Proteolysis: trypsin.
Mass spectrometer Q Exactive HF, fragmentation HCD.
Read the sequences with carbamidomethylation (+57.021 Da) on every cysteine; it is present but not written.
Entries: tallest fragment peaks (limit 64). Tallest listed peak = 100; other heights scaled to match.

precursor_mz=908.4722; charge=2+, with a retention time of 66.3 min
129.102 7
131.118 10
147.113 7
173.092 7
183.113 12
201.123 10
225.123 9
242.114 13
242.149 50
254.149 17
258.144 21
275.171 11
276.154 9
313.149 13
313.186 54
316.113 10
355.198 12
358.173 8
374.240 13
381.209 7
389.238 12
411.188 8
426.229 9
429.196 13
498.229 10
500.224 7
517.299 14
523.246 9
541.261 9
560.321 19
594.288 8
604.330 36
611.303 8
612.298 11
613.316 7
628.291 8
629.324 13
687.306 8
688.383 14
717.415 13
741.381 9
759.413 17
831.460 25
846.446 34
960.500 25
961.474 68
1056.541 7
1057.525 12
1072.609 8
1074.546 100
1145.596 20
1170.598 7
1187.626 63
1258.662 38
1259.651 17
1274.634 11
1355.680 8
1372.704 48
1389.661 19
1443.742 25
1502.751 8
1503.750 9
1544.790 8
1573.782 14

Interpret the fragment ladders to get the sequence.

A precursor at m/z 908.4722 with charge 2+ means a neutral mass of 1814.930 Da.

y fragments, read from the C-terminus, starting with one water and one proton (19.018):
y1 147.113: +128.095 = K
y2 276.154: +129.041 = a mass that would fit E
y3 389.238: +113.084 = L/I
y4 517.299: +128.061 = Q
y5 604.330: +87.031 = S
y6 717.415: +113.085 = L/I
y7 831.460: +114.045 = N
y8 960.500: +129.040 = E
y9 1074.546: +114.046 = N
y10 1187.626: +113.080 = L/I
y11 1258.662: +71.036 = A
y12 1372.704: +114.042 = N
y13 1443.742: +71.038 = A
y14 1544.790: +101.048 = T
Beyond the last y ion, up to the whole peptide (MH+): 271.15 = possibly D + R (order not shown)

b series, N-terminal residue first, counted from a proton (1.007):
b2 201.123: +200.116 = possibly L/I + S, or T + V (order not shown)
b? 629.324: +428.201 = residues left unassigned

Joining the ladders at b 201.123 and y 1544.790: 71.03 = A

Result: {200.116}ATANALNENLSQL{129.041}K, incomplete where a mass is shown. L stands for leucine or isoleucine, which have the same mass.

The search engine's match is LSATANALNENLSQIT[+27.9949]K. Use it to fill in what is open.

- LS: calculated 200.116, observed 200.116
- T[+27.9949]: calculated 129.043, observed 129.041
Its calculated mass is 1814.937 Da, and the precursor gives 1814.930.

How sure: 90%
Assigned peaks: y1 (147.113), y2 (276.154), y3 (389.238), y4 (517.299), y5 (604.330), y6 (717.415), y7 (831.460), y8 (960.500), y9 (1074.546), y10 (1187.626), y11 (1258.662), y12 (1372.704), y13 (1443.742), y14 (1544.790), b2 (201.123), b7 (629.324), y1-H2O (129.102), y2-H2O (258.144), y9-H2O (1056.541), y9-NH3 (1057.525), y10-NH3 (1170.598), y12-NH3 (1355.680), b2-H2O (183.113), b3-H2O (254.149), b4-H2O (355.198), b5-H2O (426.229), b6-NH3 (541.261), b7-NH3 (612.298), int(AT) (173.092), int(QI) (242.149), int(ATAN) (358.173)